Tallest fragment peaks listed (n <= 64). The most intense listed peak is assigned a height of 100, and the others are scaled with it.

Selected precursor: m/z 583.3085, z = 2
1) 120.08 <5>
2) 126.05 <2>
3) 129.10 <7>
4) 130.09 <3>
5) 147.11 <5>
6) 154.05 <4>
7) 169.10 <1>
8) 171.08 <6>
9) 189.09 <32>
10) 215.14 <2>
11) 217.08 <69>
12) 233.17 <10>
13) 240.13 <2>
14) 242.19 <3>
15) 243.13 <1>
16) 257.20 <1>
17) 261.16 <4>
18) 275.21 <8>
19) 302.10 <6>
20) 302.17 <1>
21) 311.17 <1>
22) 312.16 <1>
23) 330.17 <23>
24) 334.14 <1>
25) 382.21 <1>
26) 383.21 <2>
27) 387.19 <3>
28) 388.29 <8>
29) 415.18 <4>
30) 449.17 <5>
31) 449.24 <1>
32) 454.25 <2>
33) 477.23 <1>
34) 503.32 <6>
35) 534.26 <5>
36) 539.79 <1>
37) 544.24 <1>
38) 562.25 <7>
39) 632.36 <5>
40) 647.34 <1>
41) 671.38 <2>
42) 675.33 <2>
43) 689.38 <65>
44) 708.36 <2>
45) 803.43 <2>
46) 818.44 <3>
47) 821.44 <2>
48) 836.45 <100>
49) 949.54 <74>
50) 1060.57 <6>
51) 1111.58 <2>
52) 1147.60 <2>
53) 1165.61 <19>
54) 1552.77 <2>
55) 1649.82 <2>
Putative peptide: SELFGEDLKK
Certainty: confident
Share of listed intensity explained: 91%
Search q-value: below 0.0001
Protein: glutamate synthase (NADH) (LOC113502498, A0A7E5WIC2)
Precursor neutral mass: 1164.602 Da
Fragment matches:
147.11	y1
275.21	y2
388.29	y3
503.32	y4
632.36	y5
689.38	y6
836.45	y7
949.54	y8
539.79	y9 2+
217.08	b2
330.17	b3
477.23	b4
534.26	b5
129.10	y1-H2O
130.09	y1-NH3
257.20	y2-H2O
818.44	y7-H2O
1060.57	y9-H2O
312.16	b3-H2O
189.09	a2
302.17	a3
449.24	a4
1165.61	prec
215.14	int(EL-CO)
233.17	int(LF-CO)
242.19	int(LK)
243.13	int(EL)
261.16	int(LF)
302.10	int(GED)
334.14	int(FGE)
415.18	int(GEDL)
449.17	int(FGED)
120.08	Imm-F

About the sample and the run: The study's record names Spodoptera frugiperda and Trichoplusia ni. Protein digestion was performed with trypsin. The peak lists were processed by MaxQuant, which moves fragments of known charge to their 1+ m/z.